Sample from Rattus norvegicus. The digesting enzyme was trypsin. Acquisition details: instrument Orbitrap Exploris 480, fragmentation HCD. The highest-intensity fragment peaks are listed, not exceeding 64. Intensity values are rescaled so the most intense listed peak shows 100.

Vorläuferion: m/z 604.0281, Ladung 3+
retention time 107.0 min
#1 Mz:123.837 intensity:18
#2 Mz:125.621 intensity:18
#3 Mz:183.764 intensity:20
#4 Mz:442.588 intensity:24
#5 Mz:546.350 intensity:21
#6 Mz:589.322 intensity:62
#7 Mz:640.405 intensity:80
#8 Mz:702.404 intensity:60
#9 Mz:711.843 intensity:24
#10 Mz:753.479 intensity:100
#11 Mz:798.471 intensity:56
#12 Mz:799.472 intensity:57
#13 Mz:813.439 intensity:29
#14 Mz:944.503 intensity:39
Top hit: KLLVDAILNQLVDVEK (strong, 90%)
Mods: none; Elemental formula: C82H144N20O25; Calculated mass: 1809.0612 Da; Mass error: +0.7 ppm; Explained intensity: 61%; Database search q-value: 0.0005; Protein match: Ufm1-specific protease 2 (Ufsp2, Q5XIB4); Residues: 159-174; Protein's organism: Rattus norvegicus; Observed mass: 1809.062 Da; Order not fixed by the main ion series: K1-A6, N9-Q10, V12-K16
Marked peaks: y5 at 589.322, b6 at 640.405, y6 at 702.404, b7 at 753.479, y7-NH3 at 813.439, y8 at 944.503